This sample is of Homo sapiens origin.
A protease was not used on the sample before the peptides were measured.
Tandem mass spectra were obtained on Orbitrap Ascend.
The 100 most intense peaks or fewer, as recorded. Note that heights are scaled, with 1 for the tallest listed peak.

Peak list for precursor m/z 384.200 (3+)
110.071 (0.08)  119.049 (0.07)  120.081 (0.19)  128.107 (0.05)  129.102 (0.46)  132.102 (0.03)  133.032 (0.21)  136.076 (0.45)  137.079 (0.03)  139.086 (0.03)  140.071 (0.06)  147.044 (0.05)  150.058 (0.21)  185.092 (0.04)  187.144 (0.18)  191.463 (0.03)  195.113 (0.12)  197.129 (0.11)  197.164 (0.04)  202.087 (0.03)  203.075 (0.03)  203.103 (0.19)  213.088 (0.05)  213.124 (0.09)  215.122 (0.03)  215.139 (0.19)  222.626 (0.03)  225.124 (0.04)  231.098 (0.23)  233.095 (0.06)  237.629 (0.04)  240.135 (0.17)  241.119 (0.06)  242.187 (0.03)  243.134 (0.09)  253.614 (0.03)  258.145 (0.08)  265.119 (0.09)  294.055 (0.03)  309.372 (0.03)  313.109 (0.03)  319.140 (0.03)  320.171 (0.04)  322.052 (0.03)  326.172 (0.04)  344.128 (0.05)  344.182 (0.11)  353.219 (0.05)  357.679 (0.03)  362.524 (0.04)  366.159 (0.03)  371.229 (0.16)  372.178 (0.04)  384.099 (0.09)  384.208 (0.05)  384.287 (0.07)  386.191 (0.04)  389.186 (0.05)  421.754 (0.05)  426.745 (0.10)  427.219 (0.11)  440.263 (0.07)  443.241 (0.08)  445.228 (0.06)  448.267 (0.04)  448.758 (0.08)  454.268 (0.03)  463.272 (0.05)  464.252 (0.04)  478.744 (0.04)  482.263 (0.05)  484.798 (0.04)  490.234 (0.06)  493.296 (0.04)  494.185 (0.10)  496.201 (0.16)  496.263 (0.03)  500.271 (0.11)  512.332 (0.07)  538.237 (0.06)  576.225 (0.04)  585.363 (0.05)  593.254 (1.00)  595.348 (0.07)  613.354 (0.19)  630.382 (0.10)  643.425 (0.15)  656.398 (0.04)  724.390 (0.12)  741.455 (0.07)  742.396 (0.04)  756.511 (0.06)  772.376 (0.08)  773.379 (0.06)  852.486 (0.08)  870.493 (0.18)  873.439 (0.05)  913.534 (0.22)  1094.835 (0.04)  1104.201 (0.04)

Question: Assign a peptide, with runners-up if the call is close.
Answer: KELEIKEMM, probability 0.99

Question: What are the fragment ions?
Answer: {"150.058": "y1", "613.354": "b5", "870.493": "b7", "240.135": "b2-H2O", "371.229": "b3", "500.271": "b4", "426.745": "b7-H2O++", "258.145": "b2", "852.486": "b7-H2O", "595.348": "b5-H2O", "741.455": "b6", "241.119": "b2-NH3", "538.237": "y4", "482.263": "b4-H2O", "353.219": "b3-H2O", "585.363": "a5"}

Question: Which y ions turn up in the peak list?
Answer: y1 and y4.

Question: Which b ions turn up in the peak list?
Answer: b2, b3, b4, b5, b6 and b7.